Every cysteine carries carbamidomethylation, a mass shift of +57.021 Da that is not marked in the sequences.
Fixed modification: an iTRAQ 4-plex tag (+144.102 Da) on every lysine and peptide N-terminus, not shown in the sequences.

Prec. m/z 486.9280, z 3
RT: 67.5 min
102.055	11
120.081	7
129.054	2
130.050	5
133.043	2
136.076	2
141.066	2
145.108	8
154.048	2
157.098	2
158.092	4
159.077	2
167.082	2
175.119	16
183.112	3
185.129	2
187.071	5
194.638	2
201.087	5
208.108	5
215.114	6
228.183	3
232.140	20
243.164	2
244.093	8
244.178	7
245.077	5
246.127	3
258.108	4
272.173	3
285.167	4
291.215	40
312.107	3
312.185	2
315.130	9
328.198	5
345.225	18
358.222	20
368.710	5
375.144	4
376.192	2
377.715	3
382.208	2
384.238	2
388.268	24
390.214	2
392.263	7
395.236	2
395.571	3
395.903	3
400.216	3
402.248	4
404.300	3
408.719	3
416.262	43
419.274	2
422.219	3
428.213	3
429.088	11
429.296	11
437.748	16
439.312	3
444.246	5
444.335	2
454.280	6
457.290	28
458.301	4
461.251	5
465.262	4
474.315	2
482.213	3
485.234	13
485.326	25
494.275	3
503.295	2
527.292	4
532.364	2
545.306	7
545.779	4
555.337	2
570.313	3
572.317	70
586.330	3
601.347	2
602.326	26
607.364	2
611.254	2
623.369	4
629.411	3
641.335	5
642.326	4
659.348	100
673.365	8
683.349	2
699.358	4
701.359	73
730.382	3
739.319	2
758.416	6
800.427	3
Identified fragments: 102.06: immonium E, 145.11: cleaved tag, 157.10: int(VG), 158.09: y1-NH3, 159.08: int(GE-CO), 175.12: y1, 185.13: int(AL), 187.07: int(GE), 201.09: int(EA), 215.11: y2-NH3, 232.14: y2, 244.09: int(GGE), 244.18: b1, 245.08: int(DE), 258.11: int(GEA), 315.13: int(GGEA), 328.20: y3-NH3, 345.23: y3, 358.22: b2, 416.26: y4, 429.30: a3, 457.29: b3, 527.29: y5-H2O, 545.31: y5, 572.32: b4, 602.33: y6, 641.34: y7-H2O, 642.33: y7-NH3, 659.35: y7, 673.37: a5, 683.35: b5-H2O, 701.36: b5, 758.42: y8, 800.43: b6
Proposed peptide: VNVDEVGGEALGR
Chance of being right: 0.99
Modifications: only the fixed ones
Monoisotopic mass: 1457.7596 Da
Mass error: +1.8 ppm
Backbone bonds with an ion: 12 of 12

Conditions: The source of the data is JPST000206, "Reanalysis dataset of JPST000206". Species of origin: Homo sapiens. Recorded for this sample: strain: HCT116; material: cells; extract: IMAC phosphopeptide enrichment; itraq mix: metastatic clone (116, 117) and non-metastatic parent clone (114, 115). Peptides were generated by digestion with trypsin. Spectra from LTQ Orbitrap Velos.